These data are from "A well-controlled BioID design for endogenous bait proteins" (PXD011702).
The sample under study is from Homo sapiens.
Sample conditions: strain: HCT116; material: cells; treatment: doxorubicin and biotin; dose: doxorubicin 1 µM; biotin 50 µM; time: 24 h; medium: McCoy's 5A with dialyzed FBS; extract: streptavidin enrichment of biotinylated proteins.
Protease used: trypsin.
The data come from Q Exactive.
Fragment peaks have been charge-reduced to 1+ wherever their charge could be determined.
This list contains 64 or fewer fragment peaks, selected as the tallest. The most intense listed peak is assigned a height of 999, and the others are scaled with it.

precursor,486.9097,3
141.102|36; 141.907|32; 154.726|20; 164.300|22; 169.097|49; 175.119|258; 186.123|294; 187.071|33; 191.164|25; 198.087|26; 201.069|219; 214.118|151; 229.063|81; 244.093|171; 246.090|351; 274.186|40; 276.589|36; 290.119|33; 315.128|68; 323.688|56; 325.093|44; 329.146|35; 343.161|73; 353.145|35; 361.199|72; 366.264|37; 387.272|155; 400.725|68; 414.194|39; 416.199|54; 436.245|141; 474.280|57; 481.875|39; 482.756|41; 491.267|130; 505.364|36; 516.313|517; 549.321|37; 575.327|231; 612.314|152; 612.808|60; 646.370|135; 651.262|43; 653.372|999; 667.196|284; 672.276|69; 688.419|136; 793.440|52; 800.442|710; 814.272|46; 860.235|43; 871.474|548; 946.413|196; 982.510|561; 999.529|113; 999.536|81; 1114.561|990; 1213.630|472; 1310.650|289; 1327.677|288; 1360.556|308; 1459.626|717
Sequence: MNVDQAFHELVR - firm
Precursor error: -0.9 ppm | Matched intensity: 67% | From protein: Ras-related protein R-Ras2 (RRAS2, P62070) | Species: Homo sapiens | Neutral mass: 1457.707 Da | Residues whose order the peaks leave open: none
Assigned peaks:
- 653.372: y5
- 1114.561: y9
- 800.442: y6
- 982.510: y8-NH3
- 871.474: y7
- 516.313: y4
- 1213.630: y10
- 246.090: b2
- 186.123: internal-NV-CO
- 1310.650: y11-NH3
- 1327.677: y11
- 175.119: y1
- 244.093: internal-DQ
- 387.272: y3
- 214.118: internal-NV
- 436.245: y7++
- 491.267: y8-H2O++
- 229.063: b2-NH3
- 999.536: y8
- 343.161: internal-VDQ
- 315.128: internal-DQA
- 400.725: y6++
- 274.186: y2
- 329.146: internal-NVD